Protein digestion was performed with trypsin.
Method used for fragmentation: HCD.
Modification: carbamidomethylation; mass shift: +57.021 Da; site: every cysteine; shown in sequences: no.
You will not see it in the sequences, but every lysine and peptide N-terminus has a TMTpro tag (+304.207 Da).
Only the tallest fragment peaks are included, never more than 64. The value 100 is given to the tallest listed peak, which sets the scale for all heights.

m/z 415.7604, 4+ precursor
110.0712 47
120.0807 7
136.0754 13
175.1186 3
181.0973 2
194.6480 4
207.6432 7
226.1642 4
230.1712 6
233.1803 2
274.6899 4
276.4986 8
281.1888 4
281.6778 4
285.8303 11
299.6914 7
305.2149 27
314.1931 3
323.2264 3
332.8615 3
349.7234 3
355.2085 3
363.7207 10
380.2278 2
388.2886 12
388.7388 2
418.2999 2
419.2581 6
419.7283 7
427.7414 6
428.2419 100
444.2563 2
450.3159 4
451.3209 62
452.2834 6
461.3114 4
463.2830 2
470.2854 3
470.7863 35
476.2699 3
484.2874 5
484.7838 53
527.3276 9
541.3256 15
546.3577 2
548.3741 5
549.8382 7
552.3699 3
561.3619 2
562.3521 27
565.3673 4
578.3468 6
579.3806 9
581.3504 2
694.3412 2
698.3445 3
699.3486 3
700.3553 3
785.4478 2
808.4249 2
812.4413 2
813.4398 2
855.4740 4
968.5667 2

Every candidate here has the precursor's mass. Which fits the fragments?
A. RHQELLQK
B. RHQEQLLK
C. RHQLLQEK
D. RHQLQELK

A, i.e. RHQELLQK. Counting the matched b and y ions gives 12 for A, 8 for B, 5 for C and 6 for D.

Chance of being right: 0.99
Peak annotations:
451.3209  y1
226.1642  y1^2
579.3806  y2
461.3114  b1
299.6914  b2^2
363.7207  b3^2
855.4740  b4
428.2419  b4^2
285.8303  b4^3
968.5667  b5
484.7838  b5^2
541.3256  b6^2
562.3521  y2-NH3
281.6778  y2-NH3^2
581.3504  b2-NH3
355.2085  b3-NH3^2
419.7283  b4-NH3^2
476.2699  b5-NH3^2
110.0712  immonium H
305.2149  whole tag